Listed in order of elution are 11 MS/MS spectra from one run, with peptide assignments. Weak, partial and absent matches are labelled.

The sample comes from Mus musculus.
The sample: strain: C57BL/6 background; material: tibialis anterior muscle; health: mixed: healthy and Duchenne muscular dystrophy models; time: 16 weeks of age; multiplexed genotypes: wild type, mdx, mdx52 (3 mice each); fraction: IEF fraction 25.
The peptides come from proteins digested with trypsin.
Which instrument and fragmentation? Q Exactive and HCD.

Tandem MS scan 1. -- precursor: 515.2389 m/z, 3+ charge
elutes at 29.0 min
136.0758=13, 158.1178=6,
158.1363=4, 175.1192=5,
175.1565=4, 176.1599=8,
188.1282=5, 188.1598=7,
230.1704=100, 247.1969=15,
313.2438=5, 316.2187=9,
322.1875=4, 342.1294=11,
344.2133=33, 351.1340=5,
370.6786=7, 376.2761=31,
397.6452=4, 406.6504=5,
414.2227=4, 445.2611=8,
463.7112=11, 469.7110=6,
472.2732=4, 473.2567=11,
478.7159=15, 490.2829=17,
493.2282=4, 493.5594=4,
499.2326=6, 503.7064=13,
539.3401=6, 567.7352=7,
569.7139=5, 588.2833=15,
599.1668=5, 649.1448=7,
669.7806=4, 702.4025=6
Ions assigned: imm. Y (136.0758), cleaved tag (230.1704), a1+ (316.2187), b1+ (344.2133), y1+ (376.2761), a2+ (445.2611), y5-H2O++ (469.7110), b2+ (473.2567), y5++ (478.7159), y2+ (539.3401), b3+ (588.2833), y3+ (702.4025)
Hits:
1) [TMT6plex]-NEDSEYYK[TMT6plex] plus a calcium ion in place of two protons (+37.947 Da), site not determined, 0.90

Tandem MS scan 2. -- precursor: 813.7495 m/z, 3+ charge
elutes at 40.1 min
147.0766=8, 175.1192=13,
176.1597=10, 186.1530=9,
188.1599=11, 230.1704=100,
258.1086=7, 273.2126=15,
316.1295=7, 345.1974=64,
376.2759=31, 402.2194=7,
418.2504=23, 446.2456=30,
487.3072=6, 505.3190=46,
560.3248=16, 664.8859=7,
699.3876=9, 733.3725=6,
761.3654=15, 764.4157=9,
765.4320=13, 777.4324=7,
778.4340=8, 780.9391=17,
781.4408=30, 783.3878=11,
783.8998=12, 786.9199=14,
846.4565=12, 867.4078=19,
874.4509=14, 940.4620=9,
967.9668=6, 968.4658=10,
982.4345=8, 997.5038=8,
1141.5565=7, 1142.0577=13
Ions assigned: cleaved tag (230.1704), internal PW[Dioxidation] (316.1295), b1+ (345.1974), y1+ (376.2759), a2+ (418.2504), b2+ (446.2456), y2-H2O+ (487.3072), y2+ (505.3190), b7++ (664.8859), internal PK[TMT6plex]ED (699.3876), a4+ (733.3725), b4+ (761.3654), b9++ (786.9199), a5+ (846.4565), y5+ (867.4078), b5+ (874.4509), y11-NH3++ (940.4620), b12++ (967.9668), b12++ isotope (968.4658), y6+ (982.4345), y12++ (997.5038)
Hits:
1) [TMT6plex]-DTPW[Dioxidation]LPK[TMT6plex]EDC[Carbamidomethyl]SDEK[TMT6plex], 0.90
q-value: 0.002
Order not fixed by the main ion series: P3-W4, P6-K7, C10-D12

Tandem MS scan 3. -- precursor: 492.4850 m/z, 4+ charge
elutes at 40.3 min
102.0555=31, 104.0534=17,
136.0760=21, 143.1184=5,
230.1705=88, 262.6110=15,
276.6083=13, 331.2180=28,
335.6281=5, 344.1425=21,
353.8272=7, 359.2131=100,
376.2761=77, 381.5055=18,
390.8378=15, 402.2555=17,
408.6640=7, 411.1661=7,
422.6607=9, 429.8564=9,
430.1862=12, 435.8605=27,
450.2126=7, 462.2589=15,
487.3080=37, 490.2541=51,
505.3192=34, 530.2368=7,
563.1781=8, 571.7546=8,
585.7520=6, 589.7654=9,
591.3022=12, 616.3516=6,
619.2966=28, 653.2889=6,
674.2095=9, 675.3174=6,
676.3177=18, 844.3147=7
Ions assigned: imm. E (102.0555), imm. M (104.0534), imm. Y (136.0760), cleaved tag (230.1705), a1+ (331.2180), b1+ (359.2131), y1+ (376.2761), a2+ (462.2589), y2-H2O+ (487.3080), b2+ (490.2541), y2+ (505.3192), y7++ (589.7654), a3+ (591.3022), b3+ (619.2966), b4+ (676.3177)
Hits:
1) [TMT6plex]-EMEGLSQQYEEK[TMT6plex] plus a calcium ion in place of two protons (+37.947 Da), site not determined, 0.90

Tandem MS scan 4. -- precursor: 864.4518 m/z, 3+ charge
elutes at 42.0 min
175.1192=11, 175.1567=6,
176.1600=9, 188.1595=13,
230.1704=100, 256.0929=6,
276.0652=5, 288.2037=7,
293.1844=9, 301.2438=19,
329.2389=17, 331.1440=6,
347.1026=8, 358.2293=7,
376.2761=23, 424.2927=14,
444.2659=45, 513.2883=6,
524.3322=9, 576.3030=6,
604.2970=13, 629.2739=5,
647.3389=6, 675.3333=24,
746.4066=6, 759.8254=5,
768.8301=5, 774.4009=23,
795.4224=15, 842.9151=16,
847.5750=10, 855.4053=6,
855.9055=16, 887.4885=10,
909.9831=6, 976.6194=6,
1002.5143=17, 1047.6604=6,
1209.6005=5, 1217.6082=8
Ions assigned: cleaved tag (230.1704), internal DC[Carbamidomethyl] (276.0652), a1+ (301.2438), b1+ (329.2389), internal C[Carbamidomethyl]AV (331.1440), internal DC[Carbamidomethyl]A (347.1026), y1+ (376.2761), y3++ (424.2927), b2+ (444.2659), y5++ (524.3322), a3+ (576.3030), b3+ (604.2970), a4+ (647.3389), b4+ (675.3333), a5+ (746.4066), b5+ (774.4009), y10++ (795.4224), y3+ (847.5750), b6+ (887.4885), y4+ (976.6194), b7+ (1002.5143), y5+ (1047.6604)
Hits:
1) [TMT6plex]-VDC[Carbamidomethyl]AVLDC[Carbamidomethyl]ED[Dehydrated]GVAENK[TMT6plex]K[TMT6plex], 0.80
2) [TMT6plex]-VDC[Carbamidomethyl]AVLDC[Carbamidomethyl]E[Dehydrated]DGVAENK[TMT6plex]K[TMT6plex], 0.05
3) none of these, 0.15

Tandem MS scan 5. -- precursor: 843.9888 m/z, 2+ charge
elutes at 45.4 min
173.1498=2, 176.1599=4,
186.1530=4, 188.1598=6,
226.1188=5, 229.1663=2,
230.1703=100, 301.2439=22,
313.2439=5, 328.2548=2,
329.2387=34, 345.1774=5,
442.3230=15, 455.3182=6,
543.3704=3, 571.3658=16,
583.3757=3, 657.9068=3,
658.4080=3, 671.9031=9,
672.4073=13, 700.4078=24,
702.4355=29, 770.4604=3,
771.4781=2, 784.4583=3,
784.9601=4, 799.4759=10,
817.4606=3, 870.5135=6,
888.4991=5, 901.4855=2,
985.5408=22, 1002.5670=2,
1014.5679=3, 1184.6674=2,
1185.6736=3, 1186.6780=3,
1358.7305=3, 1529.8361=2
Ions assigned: internal PQ (226.1188), cleaved tag (230.1703), a1+ (301.2439), b1+ (329.2387), y3+ (345.1774), b2+ (442.3230), internal K[TMT6plex]P (455.3182), a3+ (543.3704), b3+ (571.3658), internal K[TMT6plex]PQ (583.3757), b8++ (671.9031), b8++ isotope (672.4073), b4+ (700.4078), y4+ (702.4355), a5+ (771.4781), b10++ (784.4583), b10++ isotope (784.9601), b5+ (799.4759), y5+ (817.4606), b6+ (870.5135), y6+ (888.4991), b7+ (985.5408), y10+ (1358.7305)
Hits:
1) [TMT6plex]-VLEEVADK[TMT6plex]PQT, 0.99
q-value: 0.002
Peptide ends: one end was not made by the enzyme
Order not fixed by the main ion series: P9-Q10

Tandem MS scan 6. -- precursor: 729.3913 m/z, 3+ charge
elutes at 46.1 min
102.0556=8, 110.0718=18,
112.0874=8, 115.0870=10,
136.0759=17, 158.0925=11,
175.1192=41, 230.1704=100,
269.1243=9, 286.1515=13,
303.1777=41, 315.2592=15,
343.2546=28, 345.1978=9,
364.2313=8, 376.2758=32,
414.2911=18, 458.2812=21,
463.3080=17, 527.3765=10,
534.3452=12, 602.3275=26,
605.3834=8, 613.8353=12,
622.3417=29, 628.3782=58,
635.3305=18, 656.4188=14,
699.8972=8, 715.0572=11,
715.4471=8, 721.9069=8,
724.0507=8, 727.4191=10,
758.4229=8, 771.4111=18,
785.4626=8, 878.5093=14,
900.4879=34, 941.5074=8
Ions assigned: imm. E (102.0556), imm. R-NH3 (112.0874), y1-NH3+ (158.0925), y1+ (175.1192), cleaved tag (230.1704), y2-NH3+ (286.1515), y2+ (303.1777), a1+ (315.2592), b1+ (343.2546), b2+ (414.2911), b3+ (527.3765), y5+ (602.3275), y10-NH3++ (635.3305), b4+ (656.4188), y6+ (758.4229), b5+ (785.4626), b6+ (900.4879)
Hits:
1) [TMT6plex]-IALEEDER[Deamidated]LERGLEQR, 0.85
2) none of these, 0.15
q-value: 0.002
Order not fixed by the main ion series: E7-E10, G12-E14

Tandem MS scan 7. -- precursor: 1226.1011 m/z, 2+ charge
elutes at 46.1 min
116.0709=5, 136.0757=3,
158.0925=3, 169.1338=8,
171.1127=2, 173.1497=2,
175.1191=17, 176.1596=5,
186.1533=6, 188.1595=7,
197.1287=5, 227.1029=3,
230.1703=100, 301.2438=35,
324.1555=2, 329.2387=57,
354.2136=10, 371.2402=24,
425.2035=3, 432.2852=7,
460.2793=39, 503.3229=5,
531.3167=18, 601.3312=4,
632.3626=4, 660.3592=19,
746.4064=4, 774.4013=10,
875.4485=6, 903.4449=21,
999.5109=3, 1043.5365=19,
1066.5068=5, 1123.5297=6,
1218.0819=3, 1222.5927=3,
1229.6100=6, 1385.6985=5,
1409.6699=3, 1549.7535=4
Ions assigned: imm. Y (136.0757), y1-NH3+ (158.0925), internal PV-CO (169.1338), y1+ (175.1191), internal PV (197.1287), internal EP (227.1029), cleaved tag (230.1703), a1+ (301.2438), b1+ (329.2387), y3-NH3+ (354.2136), y3+ (371.2402), a2+ (432.2852), b2+ (460.2793), a3+ (503.3229), b3+ (531.3167), y5+ (601.3312), a4+ (632.3626), b4+ (660.3592), a5+ (746.4064), b5+ (774.4013), a6+ (875.4485), b6+ (903.4449), y9+ (1043.5365), b7+ (1066.5068), b8+ (1123.5297), b9+ (1222.5927), y11+ (1229.6100), y13+ (1385.6985)
Hits:
1) [TMT6plex]-VMAENEYGVGEPTE[Methyl]TTEPVR, 0.80
2) none of these, 0.20

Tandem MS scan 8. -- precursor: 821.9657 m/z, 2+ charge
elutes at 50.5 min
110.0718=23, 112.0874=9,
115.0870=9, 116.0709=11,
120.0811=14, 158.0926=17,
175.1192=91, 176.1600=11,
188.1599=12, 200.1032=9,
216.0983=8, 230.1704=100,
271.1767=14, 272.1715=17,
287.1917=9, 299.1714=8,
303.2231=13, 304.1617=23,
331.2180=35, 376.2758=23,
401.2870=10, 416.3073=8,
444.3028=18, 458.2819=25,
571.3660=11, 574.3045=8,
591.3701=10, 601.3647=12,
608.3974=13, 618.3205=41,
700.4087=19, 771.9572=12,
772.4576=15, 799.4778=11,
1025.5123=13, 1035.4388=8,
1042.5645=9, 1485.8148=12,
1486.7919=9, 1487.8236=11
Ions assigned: imm. R-NH3 (112.0874), y1-NH3+ (158.0926), y1+ (175.1192), cleaved tag (230.1704), y2-NH3+ (271.1767), y3+ (401.2870), b1+ (458.2819), b2+ (571.3660), y5+ (601.3647), b3+ (700.4087), b4+ (799.4778), b6+ (1042.5645)
Hits:
1) [TMT6plex]-K[Succinyl]LEVNEAELLR, 0.90
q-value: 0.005
Order not fixed by the main ion series: N5-E6, A7-E8

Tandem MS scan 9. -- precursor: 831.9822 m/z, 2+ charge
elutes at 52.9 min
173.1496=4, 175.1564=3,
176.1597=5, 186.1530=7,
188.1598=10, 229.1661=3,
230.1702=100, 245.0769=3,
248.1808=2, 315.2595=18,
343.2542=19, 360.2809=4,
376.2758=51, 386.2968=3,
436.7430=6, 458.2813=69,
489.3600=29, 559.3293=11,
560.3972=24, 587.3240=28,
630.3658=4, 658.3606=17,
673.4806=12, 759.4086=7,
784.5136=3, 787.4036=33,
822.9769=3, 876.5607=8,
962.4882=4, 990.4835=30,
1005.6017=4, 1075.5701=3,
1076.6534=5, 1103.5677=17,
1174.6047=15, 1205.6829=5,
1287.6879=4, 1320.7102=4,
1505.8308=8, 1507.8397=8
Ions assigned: cleaved tag (230.1702), internal DE (245.0769), a1+ (315.2595), b1+ (343.2542), y1+ (376.2758), b2+ (458.2813), a3+ (559.3293), y3+ (560.3972), b3+ (587.3240), a4+ (630.3658), b4+ (658.3606), prec-H2O++ (822.9769), y6+ (1005.6017), a7+ (1075.5701), y7+ (1076.6534), b7+ (1103.5677), y8+ (1205.6829), b9+ (1287.6879), y9+ (1320.7102)
Hits:
1) [TMT6plex]-LDEAR[Methyl]QM[Oxidation]LAK[TMT6plex], 0.70
2) [TMT6plex]-LDEAR[Methyl]QM[Oxidation]ALK[TMT6plex], 0.15

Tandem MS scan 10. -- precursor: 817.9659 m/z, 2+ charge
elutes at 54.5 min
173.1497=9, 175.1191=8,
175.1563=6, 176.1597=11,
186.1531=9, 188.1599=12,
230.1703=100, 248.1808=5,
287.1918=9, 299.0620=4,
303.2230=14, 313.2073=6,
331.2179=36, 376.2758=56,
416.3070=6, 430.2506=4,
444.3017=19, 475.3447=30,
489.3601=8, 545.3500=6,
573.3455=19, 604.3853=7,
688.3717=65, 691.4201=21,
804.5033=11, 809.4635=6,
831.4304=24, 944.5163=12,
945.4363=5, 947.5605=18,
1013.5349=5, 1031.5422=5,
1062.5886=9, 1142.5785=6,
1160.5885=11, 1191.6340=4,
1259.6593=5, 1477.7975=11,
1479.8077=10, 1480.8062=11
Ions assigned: cleaved tag (230.1703), a1+ (303.2230), b1+ (331.2179), y1+ (376.2758), a2+ (416.3070), b2+ (444.3017), y2+ (475.3447), a3+ (545.3500), b3+ (573.3455), y3+ (604.3853), y5+ (804.5033), b5+ (831.4304), b7-H2O+ (1013.5349), b7+ (1031.5422), y7+ (1062.5886), b8-H2O+ (1142.5785), b8+ (1160.5885), y8+ (1191.6340), b9+ (1259.6593)
Hits:
1) [TMT6plex]-TLEEEVTEVK[TMT6plex], 0.75
2) none of these, 0.25

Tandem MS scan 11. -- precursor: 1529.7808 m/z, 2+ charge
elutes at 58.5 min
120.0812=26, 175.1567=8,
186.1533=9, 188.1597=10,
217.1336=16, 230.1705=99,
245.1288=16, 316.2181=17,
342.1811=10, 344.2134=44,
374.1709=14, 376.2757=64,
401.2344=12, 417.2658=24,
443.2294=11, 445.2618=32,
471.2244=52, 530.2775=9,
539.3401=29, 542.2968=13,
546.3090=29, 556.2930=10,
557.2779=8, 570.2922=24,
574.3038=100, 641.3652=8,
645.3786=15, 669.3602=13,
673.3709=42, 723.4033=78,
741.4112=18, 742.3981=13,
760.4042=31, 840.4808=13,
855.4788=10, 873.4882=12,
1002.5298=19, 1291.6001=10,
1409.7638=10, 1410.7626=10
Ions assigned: imm. F (120.0812), internal PF-CO (217.1336), cleaved tag (230.1705), internal PF (245.1288), a1+ (316.2181), internal PPF (342.1811), b1+ (344.2134), internal PFE (374.1709), y1+ (376.2757), a2+ (417.2658), internal TPPF (443.2294), b2+ (445.2618), internal PPFE (471.2244), y2+ (539.3401), a3+ (546.3090), b3-H2O+ (556.2930), b3-NH3+ (557.2779), internal PPFEV (570.2922), b3+ (574.3038), a4+ (645.3786), internal PPFEVV (669.3602), b4+ (673.3709), y3-H2O+ (723.4033), y3+ (741.4112), b5-H2O+ (742.3981), b5+ (760.4042), y4+ (840.4808), b6-H2O+ (855.4788), b6+ (873.4882), b7+ (1002.5298), b9+ (1291.6001), y9+ (1409.7638), y9+ isotope (1410.7626)
Hits:
1) [TMT6plex]-NTEVSLEC[Carbamidomethyl]ELSGTPPFEVVW[Oxidation]YK[TMT6plex], 0.90
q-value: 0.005
Order not fixed by the main ion series: C8-E9, L10-T13, P14-V18